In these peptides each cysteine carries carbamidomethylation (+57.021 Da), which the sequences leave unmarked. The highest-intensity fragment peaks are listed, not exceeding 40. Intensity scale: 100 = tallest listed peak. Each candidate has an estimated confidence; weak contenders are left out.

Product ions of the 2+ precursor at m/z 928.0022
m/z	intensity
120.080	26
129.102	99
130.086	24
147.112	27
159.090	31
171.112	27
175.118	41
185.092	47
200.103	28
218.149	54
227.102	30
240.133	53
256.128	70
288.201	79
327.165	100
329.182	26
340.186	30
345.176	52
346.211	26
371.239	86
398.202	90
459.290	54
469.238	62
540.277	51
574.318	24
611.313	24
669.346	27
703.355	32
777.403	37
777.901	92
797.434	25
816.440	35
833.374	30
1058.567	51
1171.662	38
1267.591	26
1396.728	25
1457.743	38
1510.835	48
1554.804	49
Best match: KESPELLELIEDLQAK
Confidence: 99%
Elemental formula: C82H139N19O29; Precursor error: -4.7 ppm; Explained intensity: 45%; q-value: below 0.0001; Protein's organism: Mus musculus; Stretches of unproven order: K1-S3, P4-L6, E8-L9
Peaks accounted for: 327.165 b3-H2O, 129.102 y1-H2O, 218.149 y2, 459.290 y4, 240.133 b2-H2O, 345.176 b3, 1058.567 y9, 1510.835 y13, 1171.662 y10, 816.440 y7, 703.355 y6, 340.186 int(PEL), 147.112 y1, 346.211 y3, 329.182 y3-NH3, 797.434 b7, 1396.728 b12, 574.318 y5, 130.086 y1-NH3

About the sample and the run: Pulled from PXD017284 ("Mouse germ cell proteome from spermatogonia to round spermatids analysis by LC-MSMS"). Sampled organism(s): Mus musculus. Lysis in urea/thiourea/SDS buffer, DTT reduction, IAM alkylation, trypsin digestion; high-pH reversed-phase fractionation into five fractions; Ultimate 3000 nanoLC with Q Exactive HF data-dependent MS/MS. Recorded for this sample: material: male germ cells; fraction: fraction 1. The peptides come from proteins digested with trypsin. Mass spectrometer Q Exactive HF, fragmentation HCD.